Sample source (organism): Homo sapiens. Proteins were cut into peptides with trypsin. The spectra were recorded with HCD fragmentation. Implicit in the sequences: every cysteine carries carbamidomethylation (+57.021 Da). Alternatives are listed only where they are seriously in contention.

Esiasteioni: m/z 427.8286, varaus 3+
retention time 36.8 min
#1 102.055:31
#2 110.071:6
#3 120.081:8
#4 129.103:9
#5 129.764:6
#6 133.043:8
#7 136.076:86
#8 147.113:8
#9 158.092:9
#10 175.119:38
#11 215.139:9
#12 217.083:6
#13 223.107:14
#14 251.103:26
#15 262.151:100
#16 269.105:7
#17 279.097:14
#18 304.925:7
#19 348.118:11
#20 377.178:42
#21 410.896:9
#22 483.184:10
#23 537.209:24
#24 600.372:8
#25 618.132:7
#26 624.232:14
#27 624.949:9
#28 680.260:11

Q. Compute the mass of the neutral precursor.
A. The calculation (m/z − 1.00728) × 3 returns 1280.464 Da.

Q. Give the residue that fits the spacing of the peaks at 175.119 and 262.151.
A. The interval measures 87.032 and matches serine (S), residue mass 87.032.

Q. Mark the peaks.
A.
175.119: y1
262.151: y2
377.178: y3
537.209: y4
269.105: y4^2
279.097: b2
158.092: y1-17
348.118: b3-18
251.103: a2
217.083: internal-ES
102.055: E immonium
133.043: C(cam) immonium
136.076: Y immonium

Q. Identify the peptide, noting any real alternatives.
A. YDSYESCDSR
Estimated probability: 0.99

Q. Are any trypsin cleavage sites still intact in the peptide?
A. There are none.